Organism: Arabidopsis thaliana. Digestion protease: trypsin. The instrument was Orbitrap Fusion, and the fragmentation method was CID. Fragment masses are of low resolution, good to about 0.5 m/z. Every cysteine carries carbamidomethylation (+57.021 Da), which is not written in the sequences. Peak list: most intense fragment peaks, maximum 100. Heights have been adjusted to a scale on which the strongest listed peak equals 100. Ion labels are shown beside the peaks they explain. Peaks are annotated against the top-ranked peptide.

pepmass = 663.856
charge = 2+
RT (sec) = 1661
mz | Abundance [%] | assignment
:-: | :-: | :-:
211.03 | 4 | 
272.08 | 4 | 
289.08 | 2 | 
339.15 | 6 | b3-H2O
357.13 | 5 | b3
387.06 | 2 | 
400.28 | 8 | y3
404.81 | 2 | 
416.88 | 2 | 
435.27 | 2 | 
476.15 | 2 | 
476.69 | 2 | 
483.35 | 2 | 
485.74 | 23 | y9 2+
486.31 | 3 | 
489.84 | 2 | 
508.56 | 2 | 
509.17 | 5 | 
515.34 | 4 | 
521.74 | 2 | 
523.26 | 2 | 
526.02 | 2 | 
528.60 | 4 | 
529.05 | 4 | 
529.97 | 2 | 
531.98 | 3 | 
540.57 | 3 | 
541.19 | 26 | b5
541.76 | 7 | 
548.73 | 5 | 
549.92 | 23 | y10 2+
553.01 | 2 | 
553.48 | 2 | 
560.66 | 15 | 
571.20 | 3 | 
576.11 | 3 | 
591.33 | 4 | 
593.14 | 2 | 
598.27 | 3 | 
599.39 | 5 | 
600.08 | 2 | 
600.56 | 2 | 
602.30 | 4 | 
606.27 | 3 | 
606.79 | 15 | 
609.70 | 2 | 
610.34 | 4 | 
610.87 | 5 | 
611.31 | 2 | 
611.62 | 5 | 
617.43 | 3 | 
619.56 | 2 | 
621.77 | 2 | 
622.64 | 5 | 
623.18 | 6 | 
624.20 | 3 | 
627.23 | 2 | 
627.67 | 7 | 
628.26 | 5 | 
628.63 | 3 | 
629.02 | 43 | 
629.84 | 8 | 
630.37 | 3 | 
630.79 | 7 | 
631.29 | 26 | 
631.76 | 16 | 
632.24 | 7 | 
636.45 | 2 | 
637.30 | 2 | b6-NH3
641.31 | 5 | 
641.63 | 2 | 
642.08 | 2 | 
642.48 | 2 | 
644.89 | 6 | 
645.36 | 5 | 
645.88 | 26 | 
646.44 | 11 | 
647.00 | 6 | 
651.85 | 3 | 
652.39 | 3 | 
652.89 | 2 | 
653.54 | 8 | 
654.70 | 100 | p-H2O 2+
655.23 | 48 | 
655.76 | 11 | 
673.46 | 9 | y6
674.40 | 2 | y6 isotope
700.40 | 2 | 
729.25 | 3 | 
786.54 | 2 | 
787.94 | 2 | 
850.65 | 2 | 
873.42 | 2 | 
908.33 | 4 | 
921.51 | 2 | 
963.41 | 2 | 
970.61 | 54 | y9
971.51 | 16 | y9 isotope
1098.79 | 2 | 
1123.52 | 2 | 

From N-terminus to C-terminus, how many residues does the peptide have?
12 residues in total.

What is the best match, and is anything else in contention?
#1 EVQPSLGSEKPR, 99%

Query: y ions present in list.
y3, y6, y9 and y10.

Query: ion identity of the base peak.
Assignment for m/z 654.70: p-H2O 2+, i.e. the whole peptide after loss of water.